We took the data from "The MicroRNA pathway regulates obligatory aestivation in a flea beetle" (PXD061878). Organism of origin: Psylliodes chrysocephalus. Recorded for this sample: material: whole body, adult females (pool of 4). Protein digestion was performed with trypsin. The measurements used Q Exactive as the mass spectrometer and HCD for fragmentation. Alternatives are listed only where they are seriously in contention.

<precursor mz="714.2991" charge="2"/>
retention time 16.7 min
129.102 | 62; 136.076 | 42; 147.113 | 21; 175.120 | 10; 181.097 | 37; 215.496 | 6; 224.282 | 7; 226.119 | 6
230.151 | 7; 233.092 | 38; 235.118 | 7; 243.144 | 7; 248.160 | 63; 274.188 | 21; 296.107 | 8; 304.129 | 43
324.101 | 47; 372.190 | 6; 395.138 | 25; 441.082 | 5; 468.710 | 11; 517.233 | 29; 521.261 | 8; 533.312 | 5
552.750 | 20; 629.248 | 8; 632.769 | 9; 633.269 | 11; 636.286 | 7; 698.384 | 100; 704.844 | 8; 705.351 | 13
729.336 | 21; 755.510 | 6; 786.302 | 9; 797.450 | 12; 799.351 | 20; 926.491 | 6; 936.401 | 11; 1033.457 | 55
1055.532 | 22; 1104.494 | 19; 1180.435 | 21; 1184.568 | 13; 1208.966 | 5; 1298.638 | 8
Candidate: YC[Carbamidomethyl]APHYDGTDTK - 0.99
Modified residues: carbamidomethylation on C2 | Formula: C61H86N16O22S | Error: +0.9 ppm | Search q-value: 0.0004 | Organism: Psylliodes chrysocephalus | Measured neutral mass: 1426.584 Da | Order not shown by the fragments: G8-D10
Peak annotations:
ion	m/z
y2	248.160
y1-H2O	129.102
y9	1033.457
b2	324.101
imm(Y)	136.076
y9 2+	517.233
b3	395.138
b10	1180.435
y1	147.113
y7	799.351
y10 2+	552.750
y10	1104.494
y8	936.401
y11 2+ 13C	633.269
y8 2+	468.710
y11 2+	632.769
b5	629.248
a2	296.107
y5	521.261
PH internal	235.118
y6	636.286
y2-H2O	230.151